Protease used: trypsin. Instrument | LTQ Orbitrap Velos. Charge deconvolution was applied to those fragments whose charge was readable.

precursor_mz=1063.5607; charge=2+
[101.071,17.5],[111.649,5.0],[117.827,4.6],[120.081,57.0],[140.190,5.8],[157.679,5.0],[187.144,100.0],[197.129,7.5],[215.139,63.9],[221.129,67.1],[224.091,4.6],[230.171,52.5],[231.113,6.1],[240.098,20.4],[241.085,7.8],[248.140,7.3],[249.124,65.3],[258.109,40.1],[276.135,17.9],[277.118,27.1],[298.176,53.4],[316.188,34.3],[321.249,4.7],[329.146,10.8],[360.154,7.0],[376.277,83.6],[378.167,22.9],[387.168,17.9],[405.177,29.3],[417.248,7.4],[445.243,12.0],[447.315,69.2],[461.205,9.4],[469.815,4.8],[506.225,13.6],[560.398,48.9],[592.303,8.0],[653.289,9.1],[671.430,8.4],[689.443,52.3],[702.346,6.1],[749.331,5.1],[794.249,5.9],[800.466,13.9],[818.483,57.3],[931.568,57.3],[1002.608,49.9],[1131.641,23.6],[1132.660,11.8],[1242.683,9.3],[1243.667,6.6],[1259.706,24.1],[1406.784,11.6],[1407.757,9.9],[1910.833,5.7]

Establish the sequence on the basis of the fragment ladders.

Taking the precursor at m/z 1063.5607 with its charge of 2+, we get a neutral mass of 2125.107 Da.

The y ions, taken from the C-terminus, build up from water plus a proton (19.018):
y1 376.277: +357.259 = K(+229.16)
y2 447.315: +71.038 = A
y3 560.398: +113.083 = L/I
y4 689.443: +129.045 = E
y5 818.483: +129.040 = E
y6 931.568: +113.085 = L/I
y7 1002.608: +71.040 = A
y8 1131.641: +129.033 = E
y9 1259.706: +128.065 = Q
y10 1406.784: +147.078 = F
Spacing between the final y ion and MH+: 719.33 = residues not identified by this step

Start at 1.007 (a proton) and follow the b series from the N-terminus:
b2 215.139: +214.132 = a gap consistent with L/I + T
b3 316.188: +101.049 = T
b5 592.303: +276.115 = a gap consistent with E + F

Across the two ladders, b 592.303 to the complement of y 1406.784: 128.03 = Q

The steps fix [gap 214.132]T[gap 276.115]QFQEALEELAK[TMT6plex], where a mass stands for residues that they leave open. Leu and Ile weigh the same, so both are written L.

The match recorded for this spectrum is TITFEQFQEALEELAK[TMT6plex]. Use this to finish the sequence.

Gap 214.132 -> TI (214.132)
Gap 276.115 -> FE (276.111)
Its calculated mass is 2125.115 Da, and the precursor gives 2125.107.

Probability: 99%
Peak labels:
mz,ion
101.071,imm Q
120.081,imm F
187.144,a2+
197.129,b2-H2O+
215.139,b2+
221.129,internal TF-CO
230.171,cleaved tag
231.113,internal TF-H2O
240.098,internal EQ-H2O
248.140,internal QF-CO
249.124,internal TF
258.109,internal EQ
276.135,internal QF
277.118,internal FE
298.176,b3-H2O+
316.188,b3+
329.146,internal QEA
360.154,internal TFE-H2O
376.277,y1+
378.167,internal TFE
387.168,internal FEQ-H2O
405.177,internal FEQ
445.243,b4-H2O+
447.315,y2+
506.225,internal TFEQ
560.398,y3+
592.303,b5+
671.430,y4-H2O+
689.443,y4+
702.346,b6-H2O+
800.466,y5-H2O+
818.483,y5+
931.568,y6+
1002.608,y7+
1131.641,y8+
1242.683,y9-NH3+
1259.706,y9+
1406.784,y10+